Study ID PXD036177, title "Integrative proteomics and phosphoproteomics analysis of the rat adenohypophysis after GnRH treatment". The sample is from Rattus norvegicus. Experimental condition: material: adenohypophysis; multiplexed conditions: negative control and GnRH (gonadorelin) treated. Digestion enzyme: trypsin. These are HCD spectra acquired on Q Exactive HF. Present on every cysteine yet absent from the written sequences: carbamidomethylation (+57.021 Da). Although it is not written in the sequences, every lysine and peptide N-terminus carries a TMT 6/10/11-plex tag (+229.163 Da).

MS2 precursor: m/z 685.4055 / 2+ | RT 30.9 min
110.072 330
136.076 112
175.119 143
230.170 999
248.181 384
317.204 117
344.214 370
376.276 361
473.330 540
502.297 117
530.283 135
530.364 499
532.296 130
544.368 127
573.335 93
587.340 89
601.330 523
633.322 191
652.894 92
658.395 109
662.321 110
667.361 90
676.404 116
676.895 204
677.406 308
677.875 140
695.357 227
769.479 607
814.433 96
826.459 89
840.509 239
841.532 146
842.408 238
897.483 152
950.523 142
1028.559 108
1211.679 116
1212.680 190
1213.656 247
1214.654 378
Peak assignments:
| m/z | ion |
|---|---|
| 376.276 | y1 |
| 473.330 | y2 |
| 544.368 | y3 |
| 769.479 | y5 |
| 840.509 | y6 |
| 344.214 | b1 |
| 601.330 | b3 |
| 897.483 | b6 |
| 502.297 | a2 |
| 573.335 | a3 |
| 676.404 | p-H2O^2 |
| 676.895 | p-NH3^2 |
| 230.170 | whole tag |
Assignment: NWAPQAPK, probability 99%
Modified residues: only the fixed ones | Chemical formula: C58[13C]8H102N14[15N]2O15 | Matched intensity: 47% | Backbone bonds with an ion: 6 of 7 | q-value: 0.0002 | Protein's organism: Rattus norvegicus | Precursor neutral mass: 1368.796 Da